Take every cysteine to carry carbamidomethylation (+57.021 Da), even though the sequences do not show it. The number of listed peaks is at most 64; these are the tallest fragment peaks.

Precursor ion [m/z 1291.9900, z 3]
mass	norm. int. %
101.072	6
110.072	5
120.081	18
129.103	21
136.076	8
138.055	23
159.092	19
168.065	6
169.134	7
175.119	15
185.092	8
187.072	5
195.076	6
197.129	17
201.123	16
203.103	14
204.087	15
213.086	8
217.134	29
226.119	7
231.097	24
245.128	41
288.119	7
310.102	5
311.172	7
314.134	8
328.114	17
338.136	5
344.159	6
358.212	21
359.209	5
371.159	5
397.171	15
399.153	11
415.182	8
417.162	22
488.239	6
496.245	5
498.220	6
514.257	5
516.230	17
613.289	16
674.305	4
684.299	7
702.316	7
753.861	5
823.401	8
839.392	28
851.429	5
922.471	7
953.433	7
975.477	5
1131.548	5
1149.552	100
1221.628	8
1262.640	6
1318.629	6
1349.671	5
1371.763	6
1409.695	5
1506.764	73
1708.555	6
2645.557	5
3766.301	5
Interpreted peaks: y1 +R at 175.12 | y5 at 613.29 | y7 +PE at 839.39 | y8 +N at 953.43 | y10 +PV at 1149.55 | y11 +L at 1262.64 | y12 +F at 1409.70 | y13 +P at 1506.76 | b2 +ET at 231.10 | b4 +DA at 417.16 | b5 +V at 516.23 | b6 +W at 702.32 | y10-18 at 1131.55 | b2-18 at 213.09 | b3-18 at 328.11 | b4-18 at 399.15 | b5-18 at 498.22 | b6-18 at 684.30 | b14-18(2+) at 753.86 | b18-17(2+) at 975.48 | a2 at 203.10 | internal VP-28 at 169.13 | internal DA at 187.07 | internal VP at 197.13 | internal VT at 201.12 | internal PF-28 at 217.13 | internal PF at 245.13 | internal TDA at 288.12 | internal PVN at 311.17 | internal YSS at 338.14 | internal TQN at 344.16 | internal PFL at 358.21 | Imm-Q at 101.07 | Imm-H at 110.07 | Imm-F at 120.08 | Imm-Y at 136.08 | Imm-W at 159.09
Candidate: ETDAVWLATQNHSALVTETTVVPFLPVNPEYSSTR with an M+1 precursor
Match confidence: 0.85
Formula: C173H266N44O57 | Monoisotopic mass: 3871.9268 Da | Intensity explained: 74% | Source protein: ARF GTPase-activating protein GIT2 (GIT2, Q14161) | Residues: 293-327 | Neutral mass: 3872.948 Da (M+1 peak)

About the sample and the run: Sample source (organism): Homo sapiens. Digestion: trypsin. Peptide fragmentation: HCD.